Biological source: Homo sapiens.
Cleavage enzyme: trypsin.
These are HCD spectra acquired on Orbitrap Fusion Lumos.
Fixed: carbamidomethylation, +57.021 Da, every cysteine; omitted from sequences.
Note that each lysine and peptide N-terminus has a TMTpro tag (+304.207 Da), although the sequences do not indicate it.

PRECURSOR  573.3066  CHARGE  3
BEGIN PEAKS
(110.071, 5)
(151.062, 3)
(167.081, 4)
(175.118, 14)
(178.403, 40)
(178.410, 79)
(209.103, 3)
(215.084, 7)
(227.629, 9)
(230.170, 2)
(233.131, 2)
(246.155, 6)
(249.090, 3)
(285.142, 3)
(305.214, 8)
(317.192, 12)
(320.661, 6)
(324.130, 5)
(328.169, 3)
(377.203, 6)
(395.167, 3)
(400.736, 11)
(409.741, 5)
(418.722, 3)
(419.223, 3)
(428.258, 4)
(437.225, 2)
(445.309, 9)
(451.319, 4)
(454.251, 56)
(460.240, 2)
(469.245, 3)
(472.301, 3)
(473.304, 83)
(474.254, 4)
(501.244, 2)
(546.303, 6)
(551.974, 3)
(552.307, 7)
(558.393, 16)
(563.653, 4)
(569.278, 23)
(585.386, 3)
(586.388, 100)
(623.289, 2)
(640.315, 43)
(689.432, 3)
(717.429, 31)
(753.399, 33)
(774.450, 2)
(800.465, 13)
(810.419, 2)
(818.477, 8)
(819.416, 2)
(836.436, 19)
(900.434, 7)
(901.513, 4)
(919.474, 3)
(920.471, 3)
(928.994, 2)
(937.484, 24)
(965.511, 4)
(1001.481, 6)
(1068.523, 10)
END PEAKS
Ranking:
1) PAIMTM[+15.9949]LADHAAR	very high
Mods: oxidation on M6 | Elemental formula: C67[13C]7H125N19[15N]2O21S2 | Theoretical neutral mass: 1716.8976 Da | Matched intensity: 73% | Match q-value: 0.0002 | Protein: Exportin-1 (XPO1, O14980) | Taxon: Homo sapiens
Peak annotations: 175.118 (y1), 246.155 (y2), 317.192 (y3), 454.251 (y4), 227.629 (y4 2+), 569.278 (y5), 285.142 (y5 2+), 640.315 (y6), 320.661 (y6 2+), 753.399 (y7), 377.203 (y7 2+), 900.434 (y8), 1001.481 (y9), 501.244 (y9 2+), 473.304 (b2), 586.388 (b3), 717.429 (b4), 818.477 (b5), 965.511 (b6), 437.225 (y4-NH3), 623.289 (y6-NH3), 836.436 (y8-CH4SO), 937.484 (y9-CH4SO), 469.245 (y9-CH4SO 2+), 1068.523 (y10-CH4SO), 800.465 (b5-H2O), 901.513 (b6-CH4SO), 445.309 (a2), 558.393 (a3), 689.432 (a4), 551.974 (precursor-CH4SO 3+), 209.103 (HA internal), 249.090 (TM[+15.9949] internal), 324.130 (ADH internal), 395.167 (ADHA internal), 110.071 (immonium H), 305.214 (tag ion)